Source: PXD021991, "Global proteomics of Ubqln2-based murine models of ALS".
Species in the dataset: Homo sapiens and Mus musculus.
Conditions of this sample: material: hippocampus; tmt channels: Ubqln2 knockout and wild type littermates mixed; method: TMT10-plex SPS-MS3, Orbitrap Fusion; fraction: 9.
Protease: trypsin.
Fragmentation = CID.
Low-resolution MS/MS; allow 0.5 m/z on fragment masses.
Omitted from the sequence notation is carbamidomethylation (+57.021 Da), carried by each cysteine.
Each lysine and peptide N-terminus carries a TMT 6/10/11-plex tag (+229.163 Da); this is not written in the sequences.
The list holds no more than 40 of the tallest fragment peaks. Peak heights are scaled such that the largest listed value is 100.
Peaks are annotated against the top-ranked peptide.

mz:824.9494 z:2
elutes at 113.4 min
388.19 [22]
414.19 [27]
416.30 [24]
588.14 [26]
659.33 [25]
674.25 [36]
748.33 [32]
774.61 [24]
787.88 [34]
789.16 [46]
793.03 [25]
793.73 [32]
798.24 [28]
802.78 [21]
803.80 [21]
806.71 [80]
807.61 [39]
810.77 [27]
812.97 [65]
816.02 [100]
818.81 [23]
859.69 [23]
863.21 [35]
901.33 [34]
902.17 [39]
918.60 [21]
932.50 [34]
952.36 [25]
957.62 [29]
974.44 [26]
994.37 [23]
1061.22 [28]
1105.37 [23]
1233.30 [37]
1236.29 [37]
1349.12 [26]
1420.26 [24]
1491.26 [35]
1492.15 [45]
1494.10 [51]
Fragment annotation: 388.19 a2, 416.30 b2, 588.14 y5 or b4, 748.33 y6, 816.02 p-H2O++, 901.33 b7, 974.44 y8, 1061.22 y9 or b8, 1233.30 y11
Proposed sequence: GETASLLCNISVR, 0.90
Mods: only the fixed ones
Molecular formula: C66[13C]4H122N19[15N]O23S
Mass error: +1.5 ppm
Bonds covered: 3 of 12
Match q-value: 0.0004